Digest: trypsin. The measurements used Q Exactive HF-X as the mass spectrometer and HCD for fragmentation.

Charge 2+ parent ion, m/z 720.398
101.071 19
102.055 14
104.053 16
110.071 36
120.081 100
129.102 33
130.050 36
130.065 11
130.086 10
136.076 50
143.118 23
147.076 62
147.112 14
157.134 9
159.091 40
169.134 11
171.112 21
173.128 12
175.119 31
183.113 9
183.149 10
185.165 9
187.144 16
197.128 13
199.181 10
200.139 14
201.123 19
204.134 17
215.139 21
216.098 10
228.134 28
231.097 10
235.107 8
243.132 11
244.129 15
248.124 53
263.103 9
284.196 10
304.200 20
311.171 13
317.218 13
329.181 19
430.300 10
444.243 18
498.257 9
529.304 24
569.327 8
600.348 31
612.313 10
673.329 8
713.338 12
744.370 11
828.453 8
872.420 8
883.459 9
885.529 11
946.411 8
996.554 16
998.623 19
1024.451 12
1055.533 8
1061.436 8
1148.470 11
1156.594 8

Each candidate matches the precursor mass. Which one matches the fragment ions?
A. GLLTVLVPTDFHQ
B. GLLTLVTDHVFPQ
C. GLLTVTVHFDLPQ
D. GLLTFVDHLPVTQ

GLLTFVDHLPVTQ, listed as D.

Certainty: very high
Annotated peaks: y1 at 147.076, y2 at 248.124, y4 at 444.243, y10 at 1156.594, b2 at 171.112, b3 at 284.196, b8 at 883.459, b9 at 996.554, y1-NH3 at 130.050, y2-NH3 at 231.097, y3-H2O at 329.181, a2 at 143.118, immonium Q at 101.071, immonium H at 110.071, immonium F at 120.081